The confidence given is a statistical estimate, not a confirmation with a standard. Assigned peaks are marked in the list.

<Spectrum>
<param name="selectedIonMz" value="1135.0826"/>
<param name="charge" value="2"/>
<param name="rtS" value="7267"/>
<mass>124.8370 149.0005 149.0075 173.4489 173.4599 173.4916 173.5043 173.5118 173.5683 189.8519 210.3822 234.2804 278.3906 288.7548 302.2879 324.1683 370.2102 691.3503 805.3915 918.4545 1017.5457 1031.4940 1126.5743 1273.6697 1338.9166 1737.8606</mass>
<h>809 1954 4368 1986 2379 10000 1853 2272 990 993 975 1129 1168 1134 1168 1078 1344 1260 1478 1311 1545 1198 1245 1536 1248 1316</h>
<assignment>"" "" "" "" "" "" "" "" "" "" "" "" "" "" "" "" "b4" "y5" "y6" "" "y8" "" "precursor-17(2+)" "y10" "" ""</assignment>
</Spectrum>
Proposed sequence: VAAQVDGGAQVQQVLNIEC[Carboxymethyl]LR
Match probability: 90%
Error: -1.1 ppm
Bonds covered: 5 of 20
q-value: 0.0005
Protein: AP-2 complex subunit alpha-1 (AP2A1, O95782)
Location: 812-832
Measured neutral mass: 2268.151 Da
Residues whose order the peaks leave open: V1-Q4, V5-V11, V14-L15, I17-R21

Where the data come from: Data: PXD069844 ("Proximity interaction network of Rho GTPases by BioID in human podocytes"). Taxon: Homo sapiens. Sample conditions: material: immortalized podocytes, streptavidin pulldown; treatment: BioID bait Cdc42; genotype: wild type. The digesting enzyme was trypsin. Instrument | Orbitrap Fusion.